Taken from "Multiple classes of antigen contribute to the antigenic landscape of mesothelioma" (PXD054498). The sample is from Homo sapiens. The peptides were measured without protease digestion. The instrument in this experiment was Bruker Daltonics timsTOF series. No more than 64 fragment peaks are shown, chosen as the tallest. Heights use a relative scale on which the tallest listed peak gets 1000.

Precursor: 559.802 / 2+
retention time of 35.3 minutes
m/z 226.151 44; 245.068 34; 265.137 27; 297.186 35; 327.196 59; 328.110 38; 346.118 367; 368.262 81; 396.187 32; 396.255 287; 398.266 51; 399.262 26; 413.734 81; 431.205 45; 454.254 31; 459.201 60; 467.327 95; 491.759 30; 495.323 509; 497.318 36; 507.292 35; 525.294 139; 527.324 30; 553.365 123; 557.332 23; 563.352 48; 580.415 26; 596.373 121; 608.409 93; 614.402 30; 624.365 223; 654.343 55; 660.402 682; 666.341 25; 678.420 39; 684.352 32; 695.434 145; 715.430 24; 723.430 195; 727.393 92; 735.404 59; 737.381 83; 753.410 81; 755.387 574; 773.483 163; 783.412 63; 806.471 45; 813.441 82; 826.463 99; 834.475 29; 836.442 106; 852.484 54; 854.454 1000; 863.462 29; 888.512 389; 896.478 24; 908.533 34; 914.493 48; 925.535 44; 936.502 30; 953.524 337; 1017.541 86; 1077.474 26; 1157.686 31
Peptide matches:
1. TEDLPKAVVF: 99%
Theoretical neutral mass: 1117.6019 Da | Order taken from the database: none
Annotation:
int PK 226.151
int PKA 297.186
b3-H2O 328.110
b3 346.118
int PKAV 396.255
int KAVV 398.266
int KAVV iso1 399.262
a4 431.205
b4 459.201
int PKAVV 495.323
y5 563.352
y6 660.402
b6-H2O 666.341
b6 684.352
a7 727.393
b7-H2O 737.381
b7 755.387
y7 773.483
a8 826.463
b8-H2O 836.442
b8 854.454
y8 888.512
a9 925.535
b9-NH3 936.502
b9 953.524
y9 1017.541